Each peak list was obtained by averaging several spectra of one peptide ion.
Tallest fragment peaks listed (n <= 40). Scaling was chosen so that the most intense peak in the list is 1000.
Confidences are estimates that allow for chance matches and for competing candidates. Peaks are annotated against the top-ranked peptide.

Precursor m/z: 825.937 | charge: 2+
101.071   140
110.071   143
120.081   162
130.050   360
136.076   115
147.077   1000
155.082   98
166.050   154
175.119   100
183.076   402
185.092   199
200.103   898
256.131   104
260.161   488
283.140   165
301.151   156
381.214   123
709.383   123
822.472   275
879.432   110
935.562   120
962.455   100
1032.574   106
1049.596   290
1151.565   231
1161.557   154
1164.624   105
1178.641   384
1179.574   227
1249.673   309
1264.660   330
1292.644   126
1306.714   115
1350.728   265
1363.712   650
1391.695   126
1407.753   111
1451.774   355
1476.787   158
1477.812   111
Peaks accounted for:
- 381.214: y3 +VIQ-[Cation:Na]
- 709.383: y6 +NTL
- 822.472: y7 +I
- 935.562: y8 +I
- 1049.596: y9 +N
- 1178.641: y10 +E
- 1249.673: y11 +A
- 1350.728: y12 +T
- 1451.774: y13 +T
- 200.103: b2 +AQ
- 301.151: b3 +T
- 1032.574: y9-NH3
- 183.076: b2-NH3
- 283.140: b3-H2O
- 101.071: immonium Q
Proposed sequence: AQTTAENIINTLVIQ with a sodium ion in place of a proton (+21.982 Da) (unlocalised)
How sure: 99%
Organism: Escherichia coli

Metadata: This one is from Escherichia coli. MS2 fragmentation method: HCD.